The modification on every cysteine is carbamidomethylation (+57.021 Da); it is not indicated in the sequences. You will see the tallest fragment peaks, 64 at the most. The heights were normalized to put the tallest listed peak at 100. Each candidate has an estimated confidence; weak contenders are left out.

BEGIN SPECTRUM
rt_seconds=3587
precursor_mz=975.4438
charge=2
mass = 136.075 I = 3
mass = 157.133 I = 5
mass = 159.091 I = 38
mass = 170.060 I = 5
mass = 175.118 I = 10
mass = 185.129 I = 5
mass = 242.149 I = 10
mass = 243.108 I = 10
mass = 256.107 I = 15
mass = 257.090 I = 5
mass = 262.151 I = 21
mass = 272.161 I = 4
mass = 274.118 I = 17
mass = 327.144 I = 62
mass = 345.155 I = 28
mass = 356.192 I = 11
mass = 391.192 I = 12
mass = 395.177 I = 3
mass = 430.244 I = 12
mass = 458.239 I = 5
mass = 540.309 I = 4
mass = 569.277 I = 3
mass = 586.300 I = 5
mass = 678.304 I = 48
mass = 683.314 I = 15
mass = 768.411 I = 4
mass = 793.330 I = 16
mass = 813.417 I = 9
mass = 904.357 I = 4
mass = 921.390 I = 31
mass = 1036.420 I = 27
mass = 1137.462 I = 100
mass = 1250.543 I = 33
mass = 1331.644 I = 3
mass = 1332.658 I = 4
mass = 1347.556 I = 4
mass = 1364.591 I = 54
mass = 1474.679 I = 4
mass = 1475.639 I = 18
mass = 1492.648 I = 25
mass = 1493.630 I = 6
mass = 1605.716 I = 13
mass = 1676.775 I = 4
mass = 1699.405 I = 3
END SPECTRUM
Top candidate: WSALQNITDQDGTEESR
Posterior probability: 99%
Modified residues: none
Precursor error: -1.6 ppm
Explained intensity: 90%
Bonds covered: 13 of 16
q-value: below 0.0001
Ions assigned:
mz,ion
157.133,int AL-CO
159.091,W immonium
175.118,y1
185.129,int AL
242.149,int LQ
243.108,int QN
256.107,b2-H2O
262.151,y2
272.161,int SAL
274.118,b2
327.144,b3-H2O
345.155,b3
356.192,int LQN
391.192,y3
430.244,a4
458.239,b4
569.277,b5-NH3
586.300,b5
678.304,y6
683.314,b6-NH3
793.330,y7
813.417,b7
904.357,y8-NH3
921.390,y8
1036.420,y9
1137.462,y10
1250.543,y11
1347.556,y12-NH3
1364.591,y12
1492.648,y13
1676.775,y15

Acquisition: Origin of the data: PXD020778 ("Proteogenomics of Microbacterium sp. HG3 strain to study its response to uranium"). Source organism: Microbacterium sp. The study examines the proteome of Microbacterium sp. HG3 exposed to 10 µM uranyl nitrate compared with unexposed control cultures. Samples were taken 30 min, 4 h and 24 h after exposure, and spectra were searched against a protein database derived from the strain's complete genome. Sample details: strain: HG3. Digestion: trypsin. Instrument of acquisition: Q Exactive HF.